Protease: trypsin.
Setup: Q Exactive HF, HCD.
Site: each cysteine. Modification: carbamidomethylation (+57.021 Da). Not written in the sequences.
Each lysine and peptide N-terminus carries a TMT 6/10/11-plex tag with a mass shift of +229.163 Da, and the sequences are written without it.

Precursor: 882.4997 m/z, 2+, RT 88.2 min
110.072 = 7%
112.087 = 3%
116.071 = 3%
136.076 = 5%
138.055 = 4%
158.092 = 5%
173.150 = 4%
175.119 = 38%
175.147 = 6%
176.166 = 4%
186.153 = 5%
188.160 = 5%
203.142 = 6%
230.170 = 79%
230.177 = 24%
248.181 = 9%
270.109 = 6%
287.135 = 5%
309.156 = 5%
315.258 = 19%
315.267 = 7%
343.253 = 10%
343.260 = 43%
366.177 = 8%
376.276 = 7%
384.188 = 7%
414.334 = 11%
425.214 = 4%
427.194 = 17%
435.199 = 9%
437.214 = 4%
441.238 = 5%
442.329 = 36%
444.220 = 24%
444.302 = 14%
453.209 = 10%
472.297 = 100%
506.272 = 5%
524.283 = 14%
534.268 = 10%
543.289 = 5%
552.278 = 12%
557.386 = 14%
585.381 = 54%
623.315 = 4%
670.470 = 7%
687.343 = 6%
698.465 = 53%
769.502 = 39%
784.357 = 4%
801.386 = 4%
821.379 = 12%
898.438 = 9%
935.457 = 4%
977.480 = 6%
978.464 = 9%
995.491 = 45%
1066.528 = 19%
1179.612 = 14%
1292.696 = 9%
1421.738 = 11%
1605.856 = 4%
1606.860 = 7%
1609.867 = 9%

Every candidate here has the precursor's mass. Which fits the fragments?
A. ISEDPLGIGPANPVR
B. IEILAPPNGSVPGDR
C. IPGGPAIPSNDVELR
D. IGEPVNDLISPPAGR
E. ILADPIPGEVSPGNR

Chosen: B (IEILAPPNGSVPGDR).

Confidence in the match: 0.99
Fragment matches: 472.30 [b2], 230.17 [intact tag], 585.38 [b3], 698.47 [b4], 995.49 [y10], 769.50 [b5], 175.12 [y1], 444.22 [y4], 1066.53 [y11], 315.26 [a1], 427.19 [y4-NH3], 1179.61 [y12], 444.30 [a2], 557.39 [a3], 552.28 [int. PPNGSV], 1421.74 [y14], 343.25 [b1], 453.21 [int. PPNGS], 898.44 [y9], 978.46 [y10-NH3], 1292.70 [y13], 366.18 [int. PPNG], 670.47 [a4], 977.48 [y10-H2O], 270.11 [int. PGD], 687.34 [y7], 309.16 [int. PPN], 158.09 [y1-NH3], 543.29 [y5], 801.39 [y8], 784.36 [y8-NH3], 112.09 [immonium R-NH3]